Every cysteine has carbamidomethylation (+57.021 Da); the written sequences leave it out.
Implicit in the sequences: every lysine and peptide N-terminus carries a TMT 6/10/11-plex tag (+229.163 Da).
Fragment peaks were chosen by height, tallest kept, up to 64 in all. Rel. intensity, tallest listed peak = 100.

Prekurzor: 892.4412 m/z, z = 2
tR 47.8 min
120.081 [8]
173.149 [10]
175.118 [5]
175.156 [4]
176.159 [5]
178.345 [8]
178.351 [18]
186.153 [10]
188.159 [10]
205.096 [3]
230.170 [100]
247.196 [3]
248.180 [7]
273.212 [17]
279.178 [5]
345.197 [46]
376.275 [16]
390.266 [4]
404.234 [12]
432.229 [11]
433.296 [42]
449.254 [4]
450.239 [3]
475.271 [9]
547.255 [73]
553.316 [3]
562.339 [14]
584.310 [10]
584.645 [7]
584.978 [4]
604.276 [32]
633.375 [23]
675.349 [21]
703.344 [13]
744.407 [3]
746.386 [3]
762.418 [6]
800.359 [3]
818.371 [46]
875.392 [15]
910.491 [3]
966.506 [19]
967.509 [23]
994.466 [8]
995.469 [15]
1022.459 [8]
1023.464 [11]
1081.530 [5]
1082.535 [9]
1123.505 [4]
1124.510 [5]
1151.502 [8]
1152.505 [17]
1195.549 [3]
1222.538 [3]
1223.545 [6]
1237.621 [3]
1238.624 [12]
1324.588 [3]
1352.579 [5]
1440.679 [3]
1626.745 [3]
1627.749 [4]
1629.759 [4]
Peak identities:
mz,ion
376.28,y1
433.30,y2
562.34,y3
633.38,y4
762.42,y5
966.51,y7
1081.53,y8
1237.62,y10
345.20,b1
432.23,b2
547.26,b3
604.28,b4
703.34,b5
818.37,b6
875.39,b7
1022.46,b8
1151.50,b9
1222.54,b10
744.41,y5-H2O
800.36,b6-H2O
404.23,a2
675.35,a5
994.47,a8
1123.51,a9
205.10,internal-GF
120.08,immonium F
230.17,intact tag
1124.51,a9 iso1
Leading candidate: DSDGVDGFEAEGK
Confidence: very strong, 99%
Elemental formula: C70[13C]8H120N16[15N]2O29 | Neutral mass: 1782.868 Da | Residues the ladder does not order: none

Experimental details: The study covers Homo sapiens and Mus musculus. Cryo-pulverized tumors lysed in 8M urea, LysC/trypsin digested, TMT11 labelled, high-pH RP fractionated (96 to 25 fractions); Fe-NTA phosphopeptide enrichment; Easy-nLC 1200 with Orbitrap Fusion Lumos, HCD. Sample details: material: patient-derived xenograft tumor; clinical group: ER-positive breast cancer; fraction: 04. Proteolytic enzyme: trypsin. Ion dissociation was performed by HCD.